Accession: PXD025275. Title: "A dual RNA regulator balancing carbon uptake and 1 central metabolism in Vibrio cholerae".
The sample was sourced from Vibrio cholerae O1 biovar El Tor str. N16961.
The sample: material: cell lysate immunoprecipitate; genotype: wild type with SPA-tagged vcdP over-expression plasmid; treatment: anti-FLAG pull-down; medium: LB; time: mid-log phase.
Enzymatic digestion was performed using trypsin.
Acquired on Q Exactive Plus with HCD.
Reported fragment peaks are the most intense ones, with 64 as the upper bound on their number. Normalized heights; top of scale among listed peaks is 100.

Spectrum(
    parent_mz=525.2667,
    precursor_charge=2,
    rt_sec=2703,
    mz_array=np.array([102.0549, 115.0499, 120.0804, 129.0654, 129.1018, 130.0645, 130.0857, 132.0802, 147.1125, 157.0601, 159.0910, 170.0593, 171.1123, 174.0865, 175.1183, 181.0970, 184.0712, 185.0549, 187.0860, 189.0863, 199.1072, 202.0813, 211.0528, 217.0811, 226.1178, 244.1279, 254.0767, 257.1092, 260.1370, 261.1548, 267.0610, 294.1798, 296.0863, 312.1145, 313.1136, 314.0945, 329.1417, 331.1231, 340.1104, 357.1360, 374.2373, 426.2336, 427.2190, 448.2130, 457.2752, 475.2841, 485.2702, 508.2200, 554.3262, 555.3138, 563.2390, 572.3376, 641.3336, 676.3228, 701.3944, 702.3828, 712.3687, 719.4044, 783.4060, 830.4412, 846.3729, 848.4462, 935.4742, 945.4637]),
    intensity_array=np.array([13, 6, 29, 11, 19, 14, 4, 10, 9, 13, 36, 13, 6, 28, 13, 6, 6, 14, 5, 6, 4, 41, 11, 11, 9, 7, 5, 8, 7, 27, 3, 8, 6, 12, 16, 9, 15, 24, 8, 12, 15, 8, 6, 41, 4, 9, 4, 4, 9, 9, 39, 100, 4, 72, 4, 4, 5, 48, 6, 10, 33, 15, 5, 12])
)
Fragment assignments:
147.1125  y1+ +K
261.1548  y2+ +N
374.2373  y3+ +L
475.2841  y4+ +T
572.3376  y5+ +P
719.4044  y6+ +F
848.4462  y7+ +E
935.4742  y8+ +S
202.0813  b2+ +NS
331.1231  b3+ +E
129.1018  y1-H2O+
130.0857  y1-NH3+
244.1279  y2-NH3+
457.2752  y4-H2O+
554.3262  y5-H2O+
555.3138  y5-NH3+
701.3944  y6-H2O+
702.3828  y6-NH3+
830.4412  y7-H2O+
184.0712  b2-H2O+
185.0549  b2-NH3+
313.1136  b3-H2O+
314.0945  b3-NH3+
174.0865  a2+
171.1123  internal-PT-CO
181.0970  internal-PT-H2O
189.0863  internal-SE-CO
199.1072  internal-PT
217.0811  internal-SE
426.2336  internal-PTLN
102.0549  E immonium
120.0804  F immonium
Matches: {"NSEFPTLNK": 0.99}
Formula: C46H72N12O16; Calculated mass: 1048.5189 Da; Bonds covered: 8 of 8; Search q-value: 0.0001; Precursor neutral mass: 1048.519 Da; Order taken from the database: none